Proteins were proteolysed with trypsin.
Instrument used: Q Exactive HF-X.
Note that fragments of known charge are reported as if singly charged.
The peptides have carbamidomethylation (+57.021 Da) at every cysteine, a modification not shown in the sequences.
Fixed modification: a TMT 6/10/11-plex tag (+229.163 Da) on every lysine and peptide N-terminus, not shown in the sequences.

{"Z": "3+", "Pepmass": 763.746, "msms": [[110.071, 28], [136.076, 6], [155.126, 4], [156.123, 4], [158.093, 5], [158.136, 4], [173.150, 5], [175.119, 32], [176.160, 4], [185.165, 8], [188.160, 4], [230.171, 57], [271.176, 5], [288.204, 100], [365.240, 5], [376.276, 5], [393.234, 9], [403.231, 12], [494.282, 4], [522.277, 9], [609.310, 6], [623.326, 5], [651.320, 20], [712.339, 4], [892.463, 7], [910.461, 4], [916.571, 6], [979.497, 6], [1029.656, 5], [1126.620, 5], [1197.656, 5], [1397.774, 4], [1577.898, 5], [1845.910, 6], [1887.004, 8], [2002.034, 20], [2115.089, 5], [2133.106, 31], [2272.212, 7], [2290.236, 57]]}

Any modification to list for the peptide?
No, nothing to report.

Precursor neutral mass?
2288.216 Da, where the mass equals 3 times (m/z − 1.00728).

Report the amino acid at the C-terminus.
Arginine, i.e. R.

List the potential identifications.
YEELQSLAGKHGDDLR
Certainty: 0.99

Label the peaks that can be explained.
175.12 y1 +R
288.20 y2 +L
403.23 y3 +D
712.34 y6 +HGD
1126.62 y8 +GK
1197.66 y9 +A
1397.77 y11 +SL
393.23 b1 +Y
522.28 b2 +E
651.32 b3 +E
892.46 b5 +LQ
979.50 b6 +S
1577.90 b10
1887.00 b13 +HGD
2002.03 b14 +D
158.09 y1-17
271.18 y2-17
365.24 a1
494.28 a2
623.33 a3
110.07 Imm-H
136.08 Imm-Y
230.17 tag ion